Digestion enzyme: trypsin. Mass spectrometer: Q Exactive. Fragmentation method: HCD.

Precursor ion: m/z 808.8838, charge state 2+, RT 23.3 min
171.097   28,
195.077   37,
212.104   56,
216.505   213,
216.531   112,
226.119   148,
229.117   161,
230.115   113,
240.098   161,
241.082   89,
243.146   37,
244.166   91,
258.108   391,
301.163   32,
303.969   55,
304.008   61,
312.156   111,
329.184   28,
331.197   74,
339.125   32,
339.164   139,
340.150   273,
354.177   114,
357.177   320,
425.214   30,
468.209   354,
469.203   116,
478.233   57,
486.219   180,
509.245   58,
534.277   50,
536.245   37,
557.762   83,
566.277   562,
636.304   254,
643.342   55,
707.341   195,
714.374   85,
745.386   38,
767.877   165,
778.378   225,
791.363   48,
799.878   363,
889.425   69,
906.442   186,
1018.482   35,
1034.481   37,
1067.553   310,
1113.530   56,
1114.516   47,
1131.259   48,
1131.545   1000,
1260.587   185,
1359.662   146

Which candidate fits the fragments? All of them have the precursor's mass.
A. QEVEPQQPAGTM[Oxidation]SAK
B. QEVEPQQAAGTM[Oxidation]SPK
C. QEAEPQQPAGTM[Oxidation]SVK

QEVEPQQAAGTM[Oxidation]SPK, listed as B. b and y ions matched to peaks: 10 for A, 15 for B and 2 for C.

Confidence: 99%
Peak assignments:
244.17	y2
331.20	y3
478.23	y4
636.30	y6
707.34	y7
354.18	y7++
778.38	y8
906.44	y9
1131.55	y11
566.28	y11++
1260.59	y12
1359.66	y13
258.11	b2
357.18	b3
486.22	b4
643.34	y7-CH4SO
714.37	y8-CH4SO
1067.55	y11-CH4SO
1113.53	y11-H2O
1114.52	y11-NH3
534.28	y11-CH4SO++
557.76	y11-NH3++
240.10	b2-H2O
241.08	b2-NH3
339.16	b3-H2O
340.15	b3-NH3
468.21	b4-H2O
230.12	a2
329.18	a3
799.88	p-H2O++
226.12	internal PQ
229.12	internal EV
425.21	internal PQQA